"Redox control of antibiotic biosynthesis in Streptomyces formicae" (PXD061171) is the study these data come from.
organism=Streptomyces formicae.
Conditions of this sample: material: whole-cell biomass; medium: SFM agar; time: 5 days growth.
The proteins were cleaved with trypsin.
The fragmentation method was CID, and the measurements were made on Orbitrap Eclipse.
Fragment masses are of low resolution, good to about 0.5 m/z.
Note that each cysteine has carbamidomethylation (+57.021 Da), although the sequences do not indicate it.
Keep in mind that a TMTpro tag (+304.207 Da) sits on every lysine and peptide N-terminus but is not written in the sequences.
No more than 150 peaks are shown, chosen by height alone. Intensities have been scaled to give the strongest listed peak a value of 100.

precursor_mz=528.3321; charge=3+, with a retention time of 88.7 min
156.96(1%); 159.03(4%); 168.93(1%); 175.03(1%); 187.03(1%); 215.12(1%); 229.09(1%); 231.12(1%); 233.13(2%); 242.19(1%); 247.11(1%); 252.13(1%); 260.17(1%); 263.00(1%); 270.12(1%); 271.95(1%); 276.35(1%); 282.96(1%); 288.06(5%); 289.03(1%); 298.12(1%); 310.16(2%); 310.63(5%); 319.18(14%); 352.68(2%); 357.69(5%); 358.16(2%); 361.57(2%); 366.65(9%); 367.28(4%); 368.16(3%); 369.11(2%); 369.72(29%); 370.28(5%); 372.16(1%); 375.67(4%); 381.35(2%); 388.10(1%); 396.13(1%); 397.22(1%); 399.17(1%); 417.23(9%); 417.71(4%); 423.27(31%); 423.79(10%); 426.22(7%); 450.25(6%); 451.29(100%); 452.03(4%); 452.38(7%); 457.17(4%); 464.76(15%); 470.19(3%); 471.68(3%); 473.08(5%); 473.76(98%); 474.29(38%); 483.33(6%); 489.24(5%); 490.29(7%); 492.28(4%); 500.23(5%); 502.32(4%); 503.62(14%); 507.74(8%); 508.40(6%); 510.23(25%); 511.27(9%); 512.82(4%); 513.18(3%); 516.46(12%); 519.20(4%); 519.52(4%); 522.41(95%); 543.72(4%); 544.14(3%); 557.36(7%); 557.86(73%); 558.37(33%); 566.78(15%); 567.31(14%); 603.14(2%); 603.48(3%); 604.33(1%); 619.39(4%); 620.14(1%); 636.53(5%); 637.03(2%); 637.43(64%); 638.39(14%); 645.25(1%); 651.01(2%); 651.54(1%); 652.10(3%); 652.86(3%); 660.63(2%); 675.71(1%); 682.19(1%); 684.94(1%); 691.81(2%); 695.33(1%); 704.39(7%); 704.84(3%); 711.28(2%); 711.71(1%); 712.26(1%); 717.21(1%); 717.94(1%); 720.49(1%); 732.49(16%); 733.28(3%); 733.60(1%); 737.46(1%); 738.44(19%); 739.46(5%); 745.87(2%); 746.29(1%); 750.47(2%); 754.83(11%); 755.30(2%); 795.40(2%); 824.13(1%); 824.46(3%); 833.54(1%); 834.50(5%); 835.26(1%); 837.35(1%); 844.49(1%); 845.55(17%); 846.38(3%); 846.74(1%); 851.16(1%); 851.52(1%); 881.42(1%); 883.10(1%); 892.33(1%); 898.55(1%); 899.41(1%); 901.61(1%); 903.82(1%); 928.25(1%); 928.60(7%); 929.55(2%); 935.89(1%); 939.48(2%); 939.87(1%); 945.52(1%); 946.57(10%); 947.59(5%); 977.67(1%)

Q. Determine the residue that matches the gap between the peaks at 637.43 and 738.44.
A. The interval measures 101.01 and matches threonine (T), residue mass 101.05.

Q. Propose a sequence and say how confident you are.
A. GVGTLLTWK
Assignment confidence: 0.99

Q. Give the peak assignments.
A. Imm-W (159.03); y2²⁺ (319.18); b5²⁺ (366.65); y3²⁺ (369.72); y4-H2O²⁺ (417.23); b6²⁺ (423.27); y4²⁺ (426.22); y1 (451.29); b7-H2O²⁺ (464.76); b7²⁺ (473.76); a3 (490.29); precursor-H2O³⁺ (522.41); b8-H2O²⁺ (557.86); b8²⁺ (566.78); y2 (637.43); y2 isotope (638.39); b5 (732.49); y3 (738.44); y3 isotope (739.46); b6 (845.55); b6 isotope (846.38); b7-H2O (928.60); b7-H2O isotope (929.55); b7 (946.57)

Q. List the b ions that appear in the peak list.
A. b5, b6, b7 and b8.

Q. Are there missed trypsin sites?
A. Missed sites: 0.

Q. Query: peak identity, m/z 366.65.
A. Ion: b5²⁺. m/z: 366.65. Corresponds to the first 5 residues (GVGTL), charge 2+.